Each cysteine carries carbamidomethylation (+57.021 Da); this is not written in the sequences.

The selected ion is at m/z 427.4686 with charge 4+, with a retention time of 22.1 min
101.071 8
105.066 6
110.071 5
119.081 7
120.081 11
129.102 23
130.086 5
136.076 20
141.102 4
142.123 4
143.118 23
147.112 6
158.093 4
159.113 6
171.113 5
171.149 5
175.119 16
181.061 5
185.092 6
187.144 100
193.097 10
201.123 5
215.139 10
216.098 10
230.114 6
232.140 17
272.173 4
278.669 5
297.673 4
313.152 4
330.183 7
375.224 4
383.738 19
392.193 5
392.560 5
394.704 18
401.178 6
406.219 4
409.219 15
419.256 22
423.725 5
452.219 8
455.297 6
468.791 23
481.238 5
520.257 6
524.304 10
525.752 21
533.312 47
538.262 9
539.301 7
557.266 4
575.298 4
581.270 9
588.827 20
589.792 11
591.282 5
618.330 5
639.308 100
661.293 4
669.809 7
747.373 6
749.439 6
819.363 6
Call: AVVVCPKDEDYKQR (0.90)
Chemical formula: C73H119N21O24S
Calculated mass: 1705.8458 Da
Precursor mass error: -0.3 ppm
Intensity explained: 14%
Bonds covered: 5 of 13
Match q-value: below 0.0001
Protein match: Heterogeneous nuclear ribonucleoprotein U (Hnrnpu, Q8VEK3)
Species: Mus musculus
Labelled peaks: 101.071: imm(Q), 136.076: imm(Y), 143.118: a2, 158.093: y1-NH3, 171.113: b2, 175.119: y1, 297.673: y4^2, 557.266: b10^2, 589.792: y9^2, 661.293: y10-NH3^2, 669.809: y10^2

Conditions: Sample: Mus musculus. Experimental condition: material: keratinocytes; genotype: Cre-inducible TurboID-MAP3K1 transgenic. Peptides were generated by digestion with trypsin. Recorded with HCD fragmentation (instrument: Orbitrap Eclipse).